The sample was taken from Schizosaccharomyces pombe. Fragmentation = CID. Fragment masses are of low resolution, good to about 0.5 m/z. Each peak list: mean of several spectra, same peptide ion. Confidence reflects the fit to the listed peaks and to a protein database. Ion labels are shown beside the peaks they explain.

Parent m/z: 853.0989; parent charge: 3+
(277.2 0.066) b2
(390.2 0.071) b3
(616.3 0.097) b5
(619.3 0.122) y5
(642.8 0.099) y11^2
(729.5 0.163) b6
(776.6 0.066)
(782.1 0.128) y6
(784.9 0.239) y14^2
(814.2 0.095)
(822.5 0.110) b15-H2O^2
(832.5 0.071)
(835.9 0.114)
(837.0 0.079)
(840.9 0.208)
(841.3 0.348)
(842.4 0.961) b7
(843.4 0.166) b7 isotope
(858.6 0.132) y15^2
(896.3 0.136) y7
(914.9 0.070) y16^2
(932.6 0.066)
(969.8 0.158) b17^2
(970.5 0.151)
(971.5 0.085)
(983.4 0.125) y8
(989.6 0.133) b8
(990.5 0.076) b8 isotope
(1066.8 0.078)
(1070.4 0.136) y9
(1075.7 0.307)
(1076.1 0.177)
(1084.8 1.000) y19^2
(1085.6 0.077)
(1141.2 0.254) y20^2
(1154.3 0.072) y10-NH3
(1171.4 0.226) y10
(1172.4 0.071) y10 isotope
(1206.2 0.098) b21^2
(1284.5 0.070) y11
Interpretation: IYIPELIFGNLLTSSNYDDNQK [99%]
Mods: none | Chemical formula: C116H177N27O38 | Calculated monoisotopic mass: 2556.2748 Da | Intensity explained: 72% | Cleavages seen: 14 of 21 | Taxon: Schizosaccharomyces pombe | Residues whose order the peaks leave open: I1-Y2, P4-E5, G9-L11, D18-Q21